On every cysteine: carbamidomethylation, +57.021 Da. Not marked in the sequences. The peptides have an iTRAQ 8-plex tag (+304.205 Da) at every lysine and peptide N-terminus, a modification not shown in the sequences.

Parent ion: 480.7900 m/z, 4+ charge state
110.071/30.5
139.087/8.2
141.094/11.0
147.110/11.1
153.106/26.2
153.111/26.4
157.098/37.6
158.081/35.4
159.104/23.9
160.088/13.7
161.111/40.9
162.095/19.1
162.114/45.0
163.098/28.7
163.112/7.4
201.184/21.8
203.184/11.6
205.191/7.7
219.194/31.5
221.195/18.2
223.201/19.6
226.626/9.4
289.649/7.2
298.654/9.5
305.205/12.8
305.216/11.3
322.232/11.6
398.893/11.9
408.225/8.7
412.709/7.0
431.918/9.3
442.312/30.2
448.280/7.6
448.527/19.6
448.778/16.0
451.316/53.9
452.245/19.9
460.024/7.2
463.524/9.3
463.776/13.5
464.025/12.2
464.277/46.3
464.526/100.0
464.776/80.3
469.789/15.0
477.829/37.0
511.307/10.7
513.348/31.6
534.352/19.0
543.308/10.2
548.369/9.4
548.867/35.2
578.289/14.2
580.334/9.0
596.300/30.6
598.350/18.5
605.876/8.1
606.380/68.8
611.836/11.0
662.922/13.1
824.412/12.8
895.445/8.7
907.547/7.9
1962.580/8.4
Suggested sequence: M(+15.99)GSIDAAAKK
Conf.: 0.99
Lower-ranked matches: none
Elemental formula: C62[13C]21H146N21[15N]3O24S; Calculated mass: 1919.1278 Da; Precursor error: +1.6 ppm; Explained intensity: 27%; Bond coverage: 8 of 9; Precursor neutral mass: 1919.131 Da; Order not fixed by the main ion series: G2-S3
Explained peaks: 305.22 = intact tag, 442.31 = y2 2+, 451.32 = y1, 452.25 = b1, 477.83 = y3 2+, 513.35 = y4 2+, 548.87 = y5 2+, 578.29 = b3-H2O, 596.30 = b3, 606.38 = y6 2+, 662.92 = y7 2+, 824.41 = b5, 895.45 = b6

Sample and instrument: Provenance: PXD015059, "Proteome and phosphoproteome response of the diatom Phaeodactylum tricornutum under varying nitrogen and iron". This sample is of Phaeodactylum tricornutum origin. Conditions of this sample: material: cells; fraction: fraction 1. Acquisition instrument: LTQ Orbitrap Velos.